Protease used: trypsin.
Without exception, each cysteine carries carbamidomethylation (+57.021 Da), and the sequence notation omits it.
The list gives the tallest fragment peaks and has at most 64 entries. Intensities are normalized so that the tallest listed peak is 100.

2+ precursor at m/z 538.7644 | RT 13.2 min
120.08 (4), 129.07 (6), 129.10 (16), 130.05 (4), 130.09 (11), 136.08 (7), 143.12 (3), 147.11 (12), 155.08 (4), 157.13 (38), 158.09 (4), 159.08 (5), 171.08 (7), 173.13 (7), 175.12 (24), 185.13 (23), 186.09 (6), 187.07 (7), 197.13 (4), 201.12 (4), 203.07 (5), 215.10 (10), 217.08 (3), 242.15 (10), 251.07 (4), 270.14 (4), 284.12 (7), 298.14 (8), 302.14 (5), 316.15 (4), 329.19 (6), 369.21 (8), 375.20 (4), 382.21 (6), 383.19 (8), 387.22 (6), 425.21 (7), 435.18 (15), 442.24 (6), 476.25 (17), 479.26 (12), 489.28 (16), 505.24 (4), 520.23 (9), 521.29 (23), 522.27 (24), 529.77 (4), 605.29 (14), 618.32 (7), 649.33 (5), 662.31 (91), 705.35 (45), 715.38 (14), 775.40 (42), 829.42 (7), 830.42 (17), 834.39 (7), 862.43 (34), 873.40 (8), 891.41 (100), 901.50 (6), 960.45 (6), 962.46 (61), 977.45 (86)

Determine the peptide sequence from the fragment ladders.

The precursor m/z of 538.7644 at charge 2+ translates to a neutral mass of 1075.514 Da.

y series, C-terminal end first, starting from the mass of water plus a proton (19.018):
y1 175.12: +156.10 = R
y3 375.20: +200.08 = maybe A + E; order not shown
y4 476.25: +101.05 = T
y5 605.29: +129.04 = E
y6 662.31: +57.02 = G
y7 775.40: +113.09 = L/I
y8 862.43: +87.03 = S
y9 977.45: +115.02 = a mass that would fit D
Taking the last y ion from MH+ leaves 99.07 = V

b-ion ladder, read starting at the N-terminus, from a single proton (1.007):
b2 215.10: +214.09 = maybe D + V; order not shown
b3 302.14: +87.04 = S

That gives V(115.02 Da)SLGET(200.08 Da)R; these steps do not settle the rest. Any L could be I.

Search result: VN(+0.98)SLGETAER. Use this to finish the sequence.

115.02 Da is N(+0.98), whose residues add up to 115.027.
200.08 Da is AE, whose residues add up to 200.080.
Calculated mass 1075.515 Da; observed 1075.514 Da.

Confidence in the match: secure
Explained peaks: 158.09 y1-NH3, 175.12 y1, 215.10 b2, 284.12 b3-H2O, 298.14 internal-N(+0.98)SL-H2O, 302.14 b3, 316.15 internal-N(+0.98)SL, 375.20 y3, 476.25 y4, 605.29 y5, 662.31 y6, 775.40 y7, 862.43 y8, 977.45 y9